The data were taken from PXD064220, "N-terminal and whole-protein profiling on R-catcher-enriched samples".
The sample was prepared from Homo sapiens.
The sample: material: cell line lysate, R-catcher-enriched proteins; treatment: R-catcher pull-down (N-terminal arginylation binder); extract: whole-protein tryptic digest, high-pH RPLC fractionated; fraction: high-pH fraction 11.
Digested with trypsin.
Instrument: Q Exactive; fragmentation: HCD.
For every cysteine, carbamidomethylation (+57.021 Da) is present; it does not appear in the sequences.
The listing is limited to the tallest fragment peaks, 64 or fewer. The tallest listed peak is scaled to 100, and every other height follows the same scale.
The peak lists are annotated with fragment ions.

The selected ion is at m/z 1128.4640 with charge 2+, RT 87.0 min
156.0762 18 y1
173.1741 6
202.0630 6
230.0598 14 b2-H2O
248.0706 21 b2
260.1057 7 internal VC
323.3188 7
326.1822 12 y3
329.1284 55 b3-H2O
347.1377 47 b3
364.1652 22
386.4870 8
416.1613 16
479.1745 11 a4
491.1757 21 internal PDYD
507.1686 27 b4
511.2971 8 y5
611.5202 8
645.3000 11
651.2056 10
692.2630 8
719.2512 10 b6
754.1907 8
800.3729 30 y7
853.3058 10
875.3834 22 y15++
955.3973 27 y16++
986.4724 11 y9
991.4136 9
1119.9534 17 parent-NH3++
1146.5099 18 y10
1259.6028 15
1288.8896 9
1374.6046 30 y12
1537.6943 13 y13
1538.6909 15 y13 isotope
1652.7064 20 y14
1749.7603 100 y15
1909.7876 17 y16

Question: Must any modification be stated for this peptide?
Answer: None to report.

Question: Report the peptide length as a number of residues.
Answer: The peptide is 19 residues long.

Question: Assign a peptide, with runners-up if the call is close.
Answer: CSVCPDYDLCSVCEGKGLH - near certain

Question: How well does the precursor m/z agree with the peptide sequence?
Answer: m/z calculated: 1128.4630. Resulting error: +0.8 ppm.

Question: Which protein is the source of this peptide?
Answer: Sequestosome-1 (SQSTM1, Q13501), residues 142 to 160.

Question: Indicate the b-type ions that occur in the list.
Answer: b2, b3, b4 and b6.